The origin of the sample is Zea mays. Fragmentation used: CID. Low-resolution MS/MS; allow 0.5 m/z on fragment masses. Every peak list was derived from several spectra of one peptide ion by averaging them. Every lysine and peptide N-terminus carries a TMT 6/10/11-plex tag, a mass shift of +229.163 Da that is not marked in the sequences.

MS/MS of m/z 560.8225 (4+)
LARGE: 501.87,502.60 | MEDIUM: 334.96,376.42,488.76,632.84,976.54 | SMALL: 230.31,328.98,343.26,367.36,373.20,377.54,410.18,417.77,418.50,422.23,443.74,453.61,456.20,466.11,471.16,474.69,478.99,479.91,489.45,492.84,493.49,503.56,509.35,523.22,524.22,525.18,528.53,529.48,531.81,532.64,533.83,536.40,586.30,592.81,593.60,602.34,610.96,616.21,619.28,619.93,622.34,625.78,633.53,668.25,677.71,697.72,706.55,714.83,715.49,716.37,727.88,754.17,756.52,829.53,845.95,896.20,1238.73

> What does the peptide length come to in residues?
Residue count: 13.

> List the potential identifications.
LWGENFFDPATKK
Estimated confidence: 99%

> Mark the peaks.
376.42 y1
501.87 y5++
632.84 y7++
706.55 y8++
529.48 b2
715.49 b4
829.53 b5
976.54 b6
488.76 b6++
1238.73 b8
619.93 b8++
479.91 b6-H2O++
610.96 b8-H2O++
377.54 y1 M+1
716.37 b4 M+1

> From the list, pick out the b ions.
b2, b4, b5, b6 and b8.

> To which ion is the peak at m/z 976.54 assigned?
The signal at m/z 976.54 corresponds to b6, namely the first 6 residues (LWGENF), charge 1+.